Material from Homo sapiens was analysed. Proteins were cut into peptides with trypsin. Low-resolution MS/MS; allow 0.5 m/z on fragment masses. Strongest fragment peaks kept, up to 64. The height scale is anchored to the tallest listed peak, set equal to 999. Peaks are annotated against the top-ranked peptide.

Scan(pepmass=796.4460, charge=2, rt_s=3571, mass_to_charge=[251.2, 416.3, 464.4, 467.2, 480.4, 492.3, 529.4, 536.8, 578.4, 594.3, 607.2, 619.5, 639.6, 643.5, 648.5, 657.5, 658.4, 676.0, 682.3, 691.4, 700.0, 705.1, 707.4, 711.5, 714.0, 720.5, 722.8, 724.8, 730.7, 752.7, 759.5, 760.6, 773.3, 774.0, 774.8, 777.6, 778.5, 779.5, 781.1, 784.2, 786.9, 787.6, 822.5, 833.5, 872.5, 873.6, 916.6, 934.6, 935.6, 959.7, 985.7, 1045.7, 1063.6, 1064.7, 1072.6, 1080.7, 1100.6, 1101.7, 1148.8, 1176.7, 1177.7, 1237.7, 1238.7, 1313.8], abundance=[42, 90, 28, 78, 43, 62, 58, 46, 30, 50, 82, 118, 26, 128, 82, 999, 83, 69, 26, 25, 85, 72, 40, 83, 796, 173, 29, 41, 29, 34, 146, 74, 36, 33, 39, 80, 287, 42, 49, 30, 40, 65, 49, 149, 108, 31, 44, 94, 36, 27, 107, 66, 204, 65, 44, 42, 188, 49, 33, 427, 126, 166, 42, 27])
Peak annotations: 416.3 (y3 +HLF); 529.4 (y4 +I); 658.4 (y5 +E); 759.5 (y6 +T); 872.5 (y7 +L); 985.7 (y8 +I); 1100.6 (y9 +D); 1237.7 (y10 +H); 619.5 (y10++); 676.0 (y11++ +L); 711.5 (y12++ +A); 492.3 (b5); 607.2 (b6 +D); 720.5 (b7 +I); 833.5 (b8 +L); 934.6 (b9 +T); 1063.6 (b10 +E); 1176.7 (b11 +I); 1313.8 (b12 +H); 657.5 (b12++); 714.0 (b13++ +L); 916.6 (b9-H2O); 1045.7 (b10-H2O); 648.5 (b12-H2O++); 464.4 (a5); 1148.8 (a11); 787.6 (precursor-H2O++); 760.6 (y6 13C); 873.6 (y7 13C); 935.6 (b9 13C); 1064.7 (b10 13C); 1101.7 (y9 13C); 1177.7 (b11 13C); 1238.7 (y10 13C)
Best match: GLALHDILTEIHLF
Probability: 99%
Modifications: none
Molecular formula: C75H118N18O20
Theoretical neutral mass: 1590.8770 Da
Precursor mass error: +0.3 ppm
Explained intensity: 75%
Bonds covered: 12 of 13
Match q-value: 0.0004
From protein: Replication factor C subunit 5 (RFC5, P40937)
Protein positions: 274-287
Organism: Homo sapiens
Measured neutral mass: 1590.877 Da
Peptide ends: one end was not made by the enzyme
Order not shown by the fragments: G1-L2